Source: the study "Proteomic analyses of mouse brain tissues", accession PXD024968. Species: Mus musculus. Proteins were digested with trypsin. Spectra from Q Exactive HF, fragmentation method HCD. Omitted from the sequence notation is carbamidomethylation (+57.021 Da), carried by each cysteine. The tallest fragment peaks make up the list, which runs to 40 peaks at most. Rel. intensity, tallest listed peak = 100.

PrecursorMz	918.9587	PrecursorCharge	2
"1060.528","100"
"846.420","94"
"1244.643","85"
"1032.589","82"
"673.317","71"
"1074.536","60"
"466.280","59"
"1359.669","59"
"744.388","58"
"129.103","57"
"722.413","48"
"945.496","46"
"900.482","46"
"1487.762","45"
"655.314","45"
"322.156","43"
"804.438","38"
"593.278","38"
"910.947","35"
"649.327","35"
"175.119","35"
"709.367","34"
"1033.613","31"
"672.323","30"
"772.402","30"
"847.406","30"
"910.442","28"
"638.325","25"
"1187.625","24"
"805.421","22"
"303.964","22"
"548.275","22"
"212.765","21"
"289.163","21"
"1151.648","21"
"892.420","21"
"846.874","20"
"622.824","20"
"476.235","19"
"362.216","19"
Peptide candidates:
- WYKDGIEVHAGDKYR (99%)
Mods: none | Chemical formula: C84H121N23O24 | Monoisotopic mass: 1835.8955 Da | Mass error: +4.0 ppm | Matched intensity: 49% | Protein: Titin (Ttn, A2ASS6) | Residues: 2213-2227 | Neutral mass: 1835.903 Da | Residues whose order the peaks leave open: W1-Y2, G11-D12, K13-Y14
Peak identities: 175.119 (y1), 322.156 (a2), 466.280 (y3), 593.278 (b4), 622.824 (y11++), 638.325 (y5), 709.367 (y6), 744.388 (y13++), 846.420 (y7), 892.420 (b7), 910.442 (p-NH3++), 910.947 (p-NH3++ M+1), 945.496 (y8), 1074.536 (y9), 1187.625 (y10), 1244.643 (y11), 1359.669 (y12), 1487.762 (y13)